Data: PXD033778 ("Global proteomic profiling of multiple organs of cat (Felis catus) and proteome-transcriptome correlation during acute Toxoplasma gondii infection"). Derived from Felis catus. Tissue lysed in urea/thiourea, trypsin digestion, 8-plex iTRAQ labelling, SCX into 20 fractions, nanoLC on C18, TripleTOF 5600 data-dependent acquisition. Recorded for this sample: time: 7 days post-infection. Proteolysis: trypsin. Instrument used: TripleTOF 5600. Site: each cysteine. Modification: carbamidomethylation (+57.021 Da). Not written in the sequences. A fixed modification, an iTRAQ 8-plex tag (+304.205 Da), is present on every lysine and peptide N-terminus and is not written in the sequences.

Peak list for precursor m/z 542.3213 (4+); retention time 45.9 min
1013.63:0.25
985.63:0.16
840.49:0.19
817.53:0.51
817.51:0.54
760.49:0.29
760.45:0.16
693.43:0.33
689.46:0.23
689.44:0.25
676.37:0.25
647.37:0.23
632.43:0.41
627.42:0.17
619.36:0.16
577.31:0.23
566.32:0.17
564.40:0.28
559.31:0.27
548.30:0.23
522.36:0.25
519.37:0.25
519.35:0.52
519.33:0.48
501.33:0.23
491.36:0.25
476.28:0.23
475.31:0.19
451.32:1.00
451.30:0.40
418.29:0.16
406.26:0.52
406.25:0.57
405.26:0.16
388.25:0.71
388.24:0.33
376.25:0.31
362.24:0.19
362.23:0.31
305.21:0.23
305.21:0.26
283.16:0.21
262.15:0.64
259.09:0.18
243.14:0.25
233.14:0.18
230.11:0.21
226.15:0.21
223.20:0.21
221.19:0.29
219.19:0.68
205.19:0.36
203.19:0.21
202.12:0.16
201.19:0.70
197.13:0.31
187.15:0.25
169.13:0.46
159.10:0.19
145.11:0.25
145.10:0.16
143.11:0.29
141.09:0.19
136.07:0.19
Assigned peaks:
* 451.32 = y1 +K
* 522.36 = y2 +A
* 693.43 = y4 +GN
* 840.49 = y5 +F
* 406.26 = b1 +T
* 519.35 = b2 +I
* 632.43 = b3 +L
* 689.44 = b4 +G
* 760.49 = b5 +A
* 817.51 = b6 +G
* 1013.63 = b8 +PV
* 619.36 = y3-NH3
* 501.33 = b2-H2O
* 491.36 = a2
* 985.63 = a8
* 305.21 = cleaved tag
Suggested sequence: TILGAGPVLEAFGNAK [confident]
Formula: C85[13C]14H164N24[15N]2O27
Monoisotopic mass: 2165.2670 Da
Explained intensity: 29%
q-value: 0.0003
Neutral mass: 2165.256 Da
Order taken from the database: P7-V8, L9-A11, G13-N14